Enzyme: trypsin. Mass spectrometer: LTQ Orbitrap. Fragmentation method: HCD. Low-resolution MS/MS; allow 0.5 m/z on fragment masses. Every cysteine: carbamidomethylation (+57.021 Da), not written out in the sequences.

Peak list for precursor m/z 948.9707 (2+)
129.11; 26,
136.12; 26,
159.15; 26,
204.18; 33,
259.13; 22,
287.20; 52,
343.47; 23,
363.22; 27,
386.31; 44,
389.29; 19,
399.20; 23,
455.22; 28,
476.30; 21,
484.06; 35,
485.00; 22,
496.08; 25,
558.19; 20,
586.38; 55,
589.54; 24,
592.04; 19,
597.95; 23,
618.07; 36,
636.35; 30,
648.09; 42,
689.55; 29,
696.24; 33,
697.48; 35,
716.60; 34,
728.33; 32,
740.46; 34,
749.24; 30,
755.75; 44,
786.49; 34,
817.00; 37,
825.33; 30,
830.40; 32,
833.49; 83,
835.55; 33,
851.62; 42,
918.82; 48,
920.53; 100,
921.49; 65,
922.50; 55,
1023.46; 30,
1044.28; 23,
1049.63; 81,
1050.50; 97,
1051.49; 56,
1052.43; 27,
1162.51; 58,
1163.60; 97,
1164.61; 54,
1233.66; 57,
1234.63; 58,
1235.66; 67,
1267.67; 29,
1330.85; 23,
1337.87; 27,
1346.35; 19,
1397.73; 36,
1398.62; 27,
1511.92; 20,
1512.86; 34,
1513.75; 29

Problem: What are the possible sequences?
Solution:
  TGQVDYALESGGGSVLSTR [99%]

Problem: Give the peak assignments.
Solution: 920.53 [y10] | 833.49 [y9] | 1049.63 [y11] | 1235.66 [b13] | 921.49 [y10+i] | 1162.51 [y12] | 1233.66 [y13] | 287.20 [b3] | 386.31 [b4] | 830.40 [b8-H2O] | 636.35 [a6] | 363.22 [y3] | 136.12 [imm(Y)] | 159.15 [b2] | 259.13 [a3 or y2-NH3] | 476.30 [y4] | 1511.92 [y15]

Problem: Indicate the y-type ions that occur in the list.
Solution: y3, y4, y9, y10, y11, y12, y13 and y15.

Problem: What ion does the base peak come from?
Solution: The peak at m/z 920.53 is y10: the last 10 residues (SGGGSVLSTR), charge 1+.

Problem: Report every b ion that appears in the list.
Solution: b2, b3, b4 and b13.

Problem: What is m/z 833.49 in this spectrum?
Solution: The annotation at m/z 833.49 is y9, which stands for the last 9 residues (GGGSVLSTR), charge 1+.